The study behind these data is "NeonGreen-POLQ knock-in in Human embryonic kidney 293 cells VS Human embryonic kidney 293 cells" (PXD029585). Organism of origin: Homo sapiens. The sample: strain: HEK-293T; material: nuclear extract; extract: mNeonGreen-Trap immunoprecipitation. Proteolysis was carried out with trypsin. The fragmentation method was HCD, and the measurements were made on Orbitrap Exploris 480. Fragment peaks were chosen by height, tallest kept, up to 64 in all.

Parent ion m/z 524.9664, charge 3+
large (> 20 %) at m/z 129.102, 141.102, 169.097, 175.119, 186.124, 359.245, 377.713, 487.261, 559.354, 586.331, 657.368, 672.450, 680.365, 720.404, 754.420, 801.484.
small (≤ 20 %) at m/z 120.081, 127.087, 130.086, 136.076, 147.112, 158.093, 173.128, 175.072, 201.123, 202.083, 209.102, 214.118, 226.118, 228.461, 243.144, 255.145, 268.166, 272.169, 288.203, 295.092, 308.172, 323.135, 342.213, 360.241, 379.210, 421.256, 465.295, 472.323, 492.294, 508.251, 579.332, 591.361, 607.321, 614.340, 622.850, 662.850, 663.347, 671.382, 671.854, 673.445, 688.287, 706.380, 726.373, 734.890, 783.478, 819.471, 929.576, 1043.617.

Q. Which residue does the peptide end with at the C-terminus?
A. Residue: arginine (R).

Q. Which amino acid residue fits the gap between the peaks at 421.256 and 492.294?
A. Gap of 71.038 observed, consistent with residue mass 71.037 for alanine (A).

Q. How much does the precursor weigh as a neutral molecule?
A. 1571.877 Da, where the mass equals 3 times (m/z − 1.00728).

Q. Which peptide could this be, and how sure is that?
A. IVAHAVEVPAVQSPR (very high, 99%)

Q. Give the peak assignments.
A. 175.119 [y1] | 272.169 [y2] | 487.261 [y4] | 586.331 [y5] | 657.368 [y6] | 754.420 [y7] | 377.713 [y7²⁺] | 421.256 [b4] | 492.294 [b5] | 591.361 [b6] | 720.404 [b7] | 819.471 [b8] | 158.093 [y1-NH3] | 255.145 [y2-NH3] | 268.166 [int(VPA)] | 308.172 [int(VAH)] | 379.210 [int(VAHA)]
Likely also present: NVDSNNKELSIAIR/3 at m/z 524.95, with 214.118 [b2] | 288.203 [y2] | 472.323 [y4] | 559.354 [y5] | 801.484 [y7] | 929.576 [y8] | 1043.617 [y9]